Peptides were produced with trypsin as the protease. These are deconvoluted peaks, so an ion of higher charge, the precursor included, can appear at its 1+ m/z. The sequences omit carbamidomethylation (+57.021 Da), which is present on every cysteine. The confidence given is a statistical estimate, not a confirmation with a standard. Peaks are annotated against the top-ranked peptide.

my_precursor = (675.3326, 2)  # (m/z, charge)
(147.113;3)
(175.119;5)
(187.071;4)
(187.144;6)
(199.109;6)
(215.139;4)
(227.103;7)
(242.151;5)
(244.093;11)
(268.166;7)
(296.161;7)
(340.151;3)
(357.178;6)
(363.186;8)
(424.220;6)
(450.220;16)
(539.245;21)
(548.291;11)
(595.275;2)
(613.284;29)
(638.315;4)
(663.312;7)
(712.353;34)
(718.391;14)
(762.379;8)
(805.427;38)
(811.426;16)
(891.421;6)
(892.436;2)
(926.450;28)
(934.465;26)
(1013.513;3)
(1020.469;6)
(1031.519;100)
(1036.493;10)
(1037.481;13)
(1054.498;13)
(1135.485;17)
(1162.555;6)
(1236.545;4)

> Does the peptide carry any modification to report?
Yes, namely cyclisation to pyroglutamate on the N-terminus.

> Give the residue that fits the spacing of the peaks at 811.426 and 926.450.
Between the peaks lies a gap of 115.024, matching aspartate (D), for which the residue mass is 115.027.

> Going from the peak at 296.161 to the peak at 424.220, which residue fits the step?
They sit 128.059 apart, and that matches glutamine (Q) (residue mass 128.059).

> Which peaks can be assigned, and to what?
147.11 = y1; 363.19 = y3; 450.22 = y4; 613.28 = y5; 712.35 = y6; 811.43 = y7; 926.45 = y8; 1054.50 = y9; 296.16 = b3; 424.22 = b4; 539.25 = b5; 638.32 = b6; 595.28 = y5-18; 1036.49 = y9-18; 1037.48 = y9-17; 268.17 = a3; 242.15 = int(IQ); 244.09 = int(QD); 357.18 = int(IQD)

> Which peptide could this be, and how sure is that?
(-17.03)-QAIQDVVYSSEK, probability 99%

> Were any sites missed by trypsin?
Missed cleavages: none.